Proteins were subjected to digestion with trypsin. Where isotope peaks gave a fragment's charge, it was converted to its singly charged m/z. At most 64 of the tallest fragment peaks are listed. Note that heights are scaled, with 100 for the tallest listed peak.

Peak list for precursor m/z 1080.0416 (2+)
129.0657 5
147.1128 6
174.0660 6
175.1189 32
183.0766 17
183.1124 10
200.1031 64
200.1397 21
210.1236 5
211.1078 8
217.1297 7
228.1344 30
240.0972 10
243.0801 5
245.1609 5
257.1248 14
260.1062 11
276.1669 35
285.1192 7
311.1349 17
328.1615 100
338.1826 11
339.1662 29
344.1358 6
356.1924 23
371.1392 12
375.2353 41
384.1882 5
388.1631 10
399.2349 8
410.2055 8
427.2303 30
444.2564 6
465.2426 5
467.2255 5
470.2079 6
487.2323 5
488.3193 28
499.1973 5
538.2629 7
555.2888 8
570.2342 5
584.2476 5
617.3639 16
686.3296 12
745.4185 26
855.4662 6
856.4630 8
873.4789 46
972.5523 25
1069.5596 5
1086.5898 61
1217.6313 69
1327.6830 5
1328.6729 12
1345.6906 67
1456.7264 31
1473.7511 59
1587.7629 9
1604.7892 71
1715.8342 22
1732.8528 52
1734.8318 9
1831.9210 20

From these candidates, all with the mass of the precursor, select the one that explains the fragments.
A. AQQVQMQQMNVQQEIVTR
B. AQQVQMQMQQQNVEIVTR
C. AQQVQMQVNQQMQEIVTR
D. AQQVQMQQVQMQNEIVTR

A

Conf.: 99%
Interpreted peaks: {"175.1189": "y_1+", "183.0766": "b_2-NH3+", "200.1031": "b_2+", "200.1397": "QV-CO internal", "228.1344": "QV internal", "257.1248": "QQ internal", "260.1062": "QM internal", "276.1669": "y_2+", "311.1349": "b_3-NH3+", "328.1615": "b_3+", "356.1924": "QQV internal", "375.2353": "y_3+", "388.1631": "QMQ internal", "399.2349": "a_4+", "410.2055": "b_4-NH3+", "427.2303": "b_4+", "487.2323": "QVQM internal", "488.3193": "y_4+", "538.2629": "b_5-NH3+", "555.2888": "b_5+", "617.3639": "y_5+", "686.3296": "b_6+", "745.4185": "y_6+", "855.4662": "y_7-H2O+", "873.4789": "y_7+", "972.5523": "y_8+", "1069.5596": "y_9-NH3+", "1086.5898": "y_9+", "1217.6313": "y_10+", "1327.6830": "y_11-H2O+", "1328.6729": "y_11-NH3+", "1345.6906": "y_11+", "1456.7264": "y_12-NH3+", "1473.7511": "y_12+", "1587.7629": "y_13-NH3+", "1604.7892": "y_13+", "1715.8342": "y_14-NH3+", "1732.8528": "y_14+", "1831.9210": "y_15+"}